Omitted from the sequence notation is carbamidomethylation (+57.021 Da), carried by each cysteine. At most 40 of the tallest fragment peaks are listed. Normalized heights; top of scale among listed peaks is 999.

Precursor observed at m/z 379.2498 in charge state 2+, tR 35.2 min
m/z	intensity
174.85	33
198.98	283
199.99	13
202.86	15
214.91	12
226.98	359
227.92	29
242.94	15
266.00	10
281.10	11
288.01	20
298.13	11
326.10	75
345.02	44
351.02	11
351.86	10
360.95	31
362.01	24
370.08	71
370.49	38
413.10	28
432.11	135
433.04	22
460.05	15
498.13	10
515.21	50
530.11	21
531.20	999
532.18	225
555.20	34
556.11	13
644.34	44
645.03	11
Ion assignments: y1 (174.85), a2 (198.98), b2 (226.98), y2 (288.01), b3 (326.10), y3 (345.02), precursor-H2O²⁺ (370.08), b4 (413.10), y4 (432.11), y4 13C (433.04), y5 (531.20), y5 13C (532.18), a6 (555.20), y6 (644.34)
Best hit: ILVSGIR [65%] or LLVSGIR [30%]
Mass alone cannot separate the I and L versions.
Precursor neutral mass: 756.485 Da

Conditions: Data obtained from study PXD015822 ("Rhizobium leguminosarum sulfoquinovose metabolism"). Species of origin: Rhizobium cf. leguminosarum. Experimental condition: material: whole cell lysate; treatment: sulfoquinovose. Protein digestion was performed with trypsin. Fragmentation: CID; instrument: LTQ Orbitrap Elite. Expect fragment mass errors of up to 0.5 m/z.